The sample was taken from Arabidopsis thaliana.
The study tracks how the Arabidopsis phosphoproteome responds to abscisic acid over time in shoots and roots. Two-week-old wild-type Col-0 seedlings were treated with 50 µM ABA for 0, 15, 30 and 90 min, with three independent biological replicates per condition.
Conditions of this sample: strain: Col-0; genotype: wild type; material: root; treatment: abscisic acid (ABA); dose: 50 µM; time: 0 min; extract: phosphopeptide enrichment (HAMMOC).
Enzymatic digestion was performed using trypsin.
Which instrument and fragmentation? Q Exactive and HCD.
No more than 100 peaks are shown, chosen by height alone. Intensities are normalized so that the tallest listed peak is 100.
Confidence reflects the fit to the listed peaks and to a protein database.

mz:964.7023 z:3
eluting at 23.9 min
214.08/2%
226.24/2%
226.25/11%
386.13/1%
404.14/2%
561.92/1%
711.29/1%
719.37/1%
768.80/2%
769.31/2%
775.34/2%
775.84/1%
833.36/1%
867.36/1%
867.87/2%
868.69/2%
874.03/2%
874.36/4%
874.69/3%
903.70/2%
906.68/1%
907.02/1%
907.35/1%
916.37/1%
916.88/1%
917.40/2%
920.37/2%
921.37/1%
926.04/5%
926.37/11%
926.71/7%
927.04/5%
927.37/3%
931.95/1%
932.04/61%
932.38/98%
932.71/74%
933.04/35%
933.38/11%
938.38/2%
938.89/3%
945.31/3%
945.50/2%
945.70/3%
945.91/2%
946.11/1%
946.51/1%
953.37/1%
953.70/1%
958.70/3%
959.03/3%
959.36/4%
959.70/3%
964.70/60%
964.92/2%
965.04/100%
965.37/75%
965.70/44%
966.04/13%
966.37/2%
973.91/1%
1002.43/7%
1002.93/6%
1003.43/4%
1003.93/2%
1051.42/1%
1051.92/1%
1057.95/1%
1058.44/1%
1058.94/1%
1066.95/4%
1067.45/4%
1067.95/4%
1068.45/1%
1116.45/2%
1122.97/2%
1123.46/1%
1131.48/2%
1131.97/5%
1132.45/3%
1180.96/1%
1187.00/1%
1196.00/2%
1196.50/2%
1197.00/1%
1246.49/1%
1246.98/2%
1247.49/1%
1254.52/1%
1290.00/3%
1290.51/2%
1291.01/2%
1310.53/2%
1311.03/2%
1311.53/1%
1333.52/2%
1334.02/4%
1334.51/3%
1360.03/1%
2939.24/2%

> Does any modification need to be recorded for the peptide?
Yes. Reportable: phosphorylation on S12.

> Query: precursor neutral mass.
Subtract 1.00728 from the m/z and multiply the result by 3: 2891.085 Da.

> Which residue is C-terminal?
Residue: lysine (K).

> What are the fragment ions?
719.37	y6
775.34	y13²⁺
916.37	y15²⁺
1051.42	y18²⁺
906.68	y24³⁺
404.14	b5
867.36	y15-H3PO4²⁺
973.91	y17-H3PO4²⁺
1002.43	y18-H3PO4²⁺
1066.95	y19-H3PO4²⁺
1131.48	y20-H3PO4²⁺
1196.00	y21-H3PO4²⁺
1310.53	y24-H3PO4²⁺
214.08	b3-H2O
386.13	b5-H2O
945.31	b10-NH3
932.04	precursor-H3PO4³⁺
958.70	precursor-H2O³⁺
964.70	precursor³⁺
775.84	y13²⁺ M+1
867.87	y15-H3PO4²⁺ M+1
907.02	y24³⁺ M+1
907.35	y24³⁺ M+2
932.38	precursor-H3PO4³⁺ M+1
932.71	precursor-H3PO4³⁺ M+2
933.04	precursor-H3PO4³⁺ M+3
959.03	precursor-H2O³⁺ M+1
959.36	precursor-H2O³⁺ M+2
959.70	precursor-H2O³⁺ M+3
965.04	precursor³⁺ M+1
965.37	precursor³⁺ M+2
965.70	precursor³⁺ M+3
1002.93	y18-H3PO4²⁺ M+1
1003.43	y18-H3PO4²⁺ M+2
1003.93	y18-H3PO4²⁺ M+3
1051.92	y18²⁺ M+1
1067.45	y19-H3PO4²⁺ M+1
1067.95	y19-H3PO4²⁺ M+2
1068.45	y19-H3PO4²⁺ M+3
1196.50	y21-H3PO4²⁺ M+1
1197.00	y21-H3PO4²⁺ M+2
1311.03	y24-H3PO4²⁺ M+1
1311.53	y24-H3PO4²⁺ M+2

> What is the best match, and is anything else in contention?
SSGGDEEEGNVS(ph)DRGDEDEEEEASRK
How sure: confident